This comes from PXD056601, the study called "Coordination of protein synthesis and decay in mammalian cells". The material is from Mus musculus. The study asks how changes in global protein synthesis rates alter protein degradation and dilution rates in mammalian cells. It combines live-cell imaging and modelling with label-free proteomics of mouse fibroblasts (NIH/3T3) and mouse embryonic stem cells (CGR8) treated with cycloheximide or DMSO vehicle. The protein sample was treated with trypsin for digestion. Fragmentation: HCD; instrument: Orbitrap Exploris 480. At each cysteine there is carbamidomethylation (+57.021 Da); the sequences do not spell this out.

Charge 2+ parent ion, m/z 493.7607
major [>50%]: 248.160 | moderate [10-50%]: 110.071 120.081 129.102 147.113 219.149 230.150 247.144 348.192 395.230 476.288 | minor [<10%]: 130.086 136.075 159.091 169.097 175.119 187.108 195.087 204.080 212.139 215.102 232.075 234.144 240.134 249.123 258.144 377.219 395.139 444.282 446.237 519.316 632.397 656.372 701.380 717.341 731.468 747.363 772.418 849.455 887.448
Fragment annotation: y1 +K = 147.113, y2 +S = 234.144, y4 +PI = 444.282, y7 +GAE = 701.380, y8 +A = 772.418, y9 +D = 887.448, b2 +VD = 215.102, y1-18 = 129.102, y1-17 = 130.086, a2 = 187.108, a3 = 258.144
Putative peptide: VDAGAEPISK (very strong, 99%)
Formula: C42H71N11O16
Theoretical neutral mass: 985.5080 Da
Bond coverage: 6 of 9
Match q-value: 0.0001
Species: Mus musculus
Order not shown by the fragments: G4-E6, P7-I8